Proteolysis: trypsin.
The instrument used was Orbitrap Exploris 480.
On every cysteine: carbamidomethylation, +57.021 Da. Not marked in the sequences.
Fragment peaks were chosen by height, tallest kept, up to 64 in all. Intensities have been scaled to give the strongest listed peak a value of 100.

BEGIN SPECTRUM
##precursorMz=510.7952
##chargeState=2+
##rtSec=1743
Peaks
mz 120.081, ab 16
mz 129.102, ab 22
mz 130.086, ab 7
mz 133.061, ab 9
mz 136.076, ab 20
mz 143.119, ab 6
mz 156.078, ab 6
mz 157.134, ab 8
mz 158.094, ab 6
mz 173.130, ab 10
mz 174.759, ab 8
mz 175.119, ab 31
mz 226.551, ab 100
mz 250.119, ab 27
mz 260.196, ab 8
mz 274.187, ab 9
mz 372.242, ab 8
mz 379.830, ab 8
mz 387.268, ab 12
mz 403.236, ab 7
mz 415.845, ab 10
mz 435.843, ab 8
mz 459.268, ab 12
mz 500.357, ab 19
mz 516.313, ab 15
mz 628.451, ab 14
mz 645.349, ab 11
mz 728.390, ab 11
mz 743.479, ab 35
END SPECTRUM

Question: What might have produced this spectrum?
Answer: NYDKLLVR (confidence 99%)

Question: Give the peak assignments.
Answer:
- immonium Y, 136.076
- y1-NH3, 158.094
- y1, 175.119
- a2, 250.119
- y2, 274.187
- y6++, 372.242
- y3, 387.268
- y4, 500.357
- y5, 628.451
- y6, 743.479

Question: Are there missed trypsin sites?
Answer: Yes: after K4 (1 in all).

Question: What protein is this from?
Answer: H/ACA ribonucleoprotein complex subunit CBF5 (DAEQUDRAFT_681363, A0A165UDQ4, Daedalea quercina), residues 43 to 50 (other genes whose proteins hold it: 1).

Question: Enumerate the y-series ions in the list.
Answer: y1, y2, y3, y4, y5 and y6.